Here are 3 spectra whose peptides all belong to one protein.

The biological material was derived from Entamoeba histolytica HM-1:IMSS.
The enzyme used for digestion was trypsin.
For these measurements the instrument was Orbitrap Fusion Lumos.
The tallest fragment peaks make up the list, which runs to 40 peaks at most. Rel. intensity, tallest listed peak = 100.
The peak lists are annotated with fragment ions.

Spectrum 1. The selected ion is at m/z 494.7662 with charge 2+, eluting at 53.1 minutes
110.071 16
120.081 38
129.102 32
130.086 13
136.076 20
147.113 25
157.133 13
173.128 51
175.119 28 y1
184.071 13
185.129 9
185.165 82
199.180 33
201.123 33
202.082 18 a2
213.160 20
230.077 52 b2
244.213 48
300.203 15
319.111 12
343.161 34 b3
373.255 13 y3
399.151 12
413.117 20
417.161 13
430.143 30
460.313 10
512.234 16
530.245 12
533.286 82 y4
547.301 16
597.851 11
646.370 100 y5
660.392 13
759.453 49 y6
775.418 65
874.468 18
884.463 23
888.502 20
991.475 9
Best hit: NDLIC[Carbamidomethyl]VVR
Confidence: near certain, 99%
Likely also present: VLDAETLVK (2+, m/z 494.29): 147.113: y1; 213.160: b2; 460.313: y4; 660.392: y6; 775.418: y7; 888.502: y8

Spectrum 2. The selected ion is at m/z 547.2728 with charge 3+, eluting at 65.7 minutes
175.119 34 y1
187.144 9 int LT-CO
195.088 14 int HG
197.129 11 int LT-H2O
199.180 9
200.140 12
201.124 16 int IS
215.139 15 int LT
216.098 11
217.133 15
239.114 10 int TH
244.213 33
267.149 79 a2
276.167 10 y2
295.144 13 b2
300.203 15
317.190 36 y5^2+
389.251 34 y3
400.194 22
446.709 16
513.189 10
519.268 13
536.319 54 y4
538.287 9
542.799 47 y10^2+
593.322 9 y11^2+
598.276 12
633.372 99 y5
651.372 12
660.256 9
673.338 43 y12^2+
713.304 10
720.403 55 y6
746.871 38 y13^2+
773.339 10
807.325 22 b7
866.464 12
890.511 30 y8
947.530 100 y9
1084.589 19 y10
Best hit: FFC[Carbamidomethyl]THGGISPFLTR
Confidence: near certain, 99%

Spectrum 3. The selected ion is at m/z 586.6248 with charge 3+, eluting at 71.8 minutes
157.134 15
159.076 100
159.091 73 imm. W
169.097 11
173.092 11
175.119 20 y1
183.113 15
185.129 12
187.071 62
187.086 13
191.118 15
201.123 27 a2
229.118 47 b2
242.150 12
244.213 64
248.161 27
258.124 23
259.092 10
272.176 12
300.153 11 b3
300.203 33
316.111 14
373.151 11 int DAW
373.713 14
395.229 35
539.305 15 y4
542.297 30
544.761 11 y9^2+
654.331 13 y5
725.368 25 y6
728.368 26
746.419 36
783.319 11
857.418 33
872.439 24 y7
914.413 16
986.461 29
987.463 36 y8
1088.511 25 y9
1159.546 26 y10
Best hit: LDAWLATDFADNHLR
Confidence: near certain, 99%

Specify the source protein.
Serine/threonine-protein phosphatase (EHI_199120, C4LWV7).

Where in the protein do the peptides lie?
FFCTHGGISPFLTR (242-255), LDAWLATDFADNHLR (297-311), NDLICVVR (329-336).

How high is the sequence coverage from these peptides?
Sequence coverage is 7% (37 of 525 residues).